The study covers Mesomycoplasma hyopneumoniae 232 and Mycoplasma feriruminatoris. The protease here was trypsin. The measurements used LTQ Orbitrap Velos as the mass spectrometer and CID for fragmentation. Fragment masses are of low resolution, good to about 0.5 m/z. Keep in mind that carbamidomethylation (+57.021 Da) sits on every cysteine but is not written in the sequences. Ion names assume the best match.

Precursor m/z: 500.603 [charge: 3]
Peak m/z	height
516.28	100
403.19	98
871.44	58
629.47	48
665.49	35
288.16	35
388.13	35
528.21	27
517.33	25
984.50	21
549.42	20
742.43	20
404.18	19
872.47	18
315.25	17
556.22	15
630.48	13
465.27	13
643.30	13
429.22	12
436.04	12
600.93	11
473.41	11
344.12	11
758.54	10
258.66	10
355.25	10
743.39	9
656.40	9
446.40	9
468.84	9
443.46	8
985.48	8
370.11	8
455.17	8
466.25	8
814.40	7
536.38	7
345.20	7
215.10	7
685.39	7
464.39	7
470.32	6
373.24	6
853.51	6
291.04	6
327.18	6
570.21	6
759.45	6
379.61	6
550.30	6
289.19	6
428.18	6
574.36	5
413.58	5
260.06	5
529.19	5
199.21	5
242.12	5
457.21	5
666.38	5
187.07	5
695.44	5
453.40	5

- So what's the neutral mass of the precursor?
  M = (m/z − 1.00728) × 3 = 1498.787 Da.

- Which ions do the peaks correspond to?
  288.16 [y2 +LR], 403.19 [y3 +D], 516.28 [y4 +I], 258.66 [y4 2+], 629.47 [y5 +L], 315.25 [y5 2+], 758.54 [y6 +E], 536.38 [y9 2+ +VDV], 600.93 [y10 2+ +E], 665.49 [y11 2+ +E], 429.22 [b4], 528.21 [b5 +V], 643.30 [b6 +D], 742.43 [b7 +V], 871.44 [b8 +E], 436.04 [b8 2+], 984.50 [b9 +L], 549.42 [b10 2+ +I], 656.40 [y11-H2O 2+], 404.18 [y3 M+1], 517.33 [y4 M+1], 529.19 [b5 M+1], 630.48 [y5 M+1], 743.39 [b7 M+1], 759.45 [y6 M+1], 872.47 [b8 M+1], 985.48 [b9 M+1]

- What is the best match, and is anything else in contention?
  - GLEEVDVELIDLR (confident, 99%)